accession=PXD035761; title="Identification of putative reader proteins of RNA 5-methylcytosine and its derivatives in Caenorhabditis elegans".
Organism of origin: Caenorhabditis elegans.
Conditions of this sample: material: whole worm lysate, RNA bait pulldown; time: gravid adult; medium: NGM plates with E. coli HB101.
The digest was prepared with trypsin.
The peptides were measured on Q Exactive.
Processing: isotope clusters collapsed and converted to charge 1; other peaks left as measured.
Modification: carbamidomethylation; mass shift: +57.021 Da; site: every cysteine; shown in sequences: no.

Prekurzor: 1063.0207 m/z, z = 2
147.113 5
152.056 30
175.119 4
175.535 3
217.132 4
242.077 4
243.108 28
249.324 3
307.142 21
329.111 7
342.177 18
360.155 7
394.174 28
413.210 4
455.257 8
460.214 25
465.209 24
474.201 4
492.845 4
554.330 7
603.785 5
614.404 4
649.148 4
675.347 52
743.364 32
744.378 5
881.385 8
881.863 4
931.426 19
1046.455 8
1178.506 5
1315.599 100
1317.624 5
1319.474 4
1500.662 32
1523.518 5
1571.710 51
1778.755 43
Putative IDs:
1) IVNQVAGQP[Oxidation]GVDGMP[Oxidation]GLP[Oxidation]GDR, 0.40
2) other, 0.60
Observed mass: 2124.027 Da
Matched peaks: y13 at 1315.599 | y16 at 1571.710 | y15 at 1500.662 | y7 at 743.364 | internal-NQ at 243.108 | y4 at 460.214 | y9 at 931.426 | internal-VNQ at 342.177 | b4 at 455.257 | y10 at 1046.455 | b5 at 554.330 | y1 at 175.119 | internal-NQVA at 413.210